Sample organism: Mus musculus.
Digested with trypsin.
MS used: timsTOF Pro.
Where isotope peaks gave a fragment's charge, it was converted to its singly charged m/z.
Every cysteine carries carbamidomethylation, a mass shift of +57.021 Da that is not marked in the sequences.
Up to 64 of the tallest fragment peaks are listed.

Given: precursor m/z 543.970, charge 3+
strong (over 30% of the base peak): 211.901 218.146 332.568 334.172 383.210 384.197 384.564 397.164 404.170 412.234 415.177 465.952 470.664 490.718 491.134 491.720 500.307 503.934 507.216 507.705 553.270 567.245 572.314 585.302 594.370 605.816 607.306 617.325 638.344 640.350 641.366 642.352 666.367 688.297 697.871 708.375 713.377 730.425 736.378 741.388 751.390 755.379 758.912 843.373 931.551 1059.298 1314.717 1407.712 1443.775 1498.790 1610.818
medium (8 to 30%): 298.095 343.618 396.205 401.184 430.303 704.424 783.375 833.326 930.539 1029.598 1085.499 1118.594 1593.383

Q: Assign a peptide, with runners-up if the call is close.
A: IGQTNSVSIHYLVAK
Probability: 0.99
Lower-ranked matches: none in contention

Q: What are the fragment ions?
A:
y2	218.146
y4	430.303
y6	730.425
y8	930.539
y9	1029.598
y12++	666.367
y14++	758.912
y12-NH3	1314.717
y14-H2O	1498.790
b13-H2O++	697.871

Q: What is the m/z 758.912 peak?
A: What appears at m/z 758.912 is y14++, namely the last 14 residues (GQTNSVSIHYLVAK), charge 2+.

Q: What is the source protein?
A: SWI/SNF-related matrix-associated actin-dependent regulator of chromatin subfamily A-like protein 1 (Smarcal1, Q8BJL0), residues 779 to 793.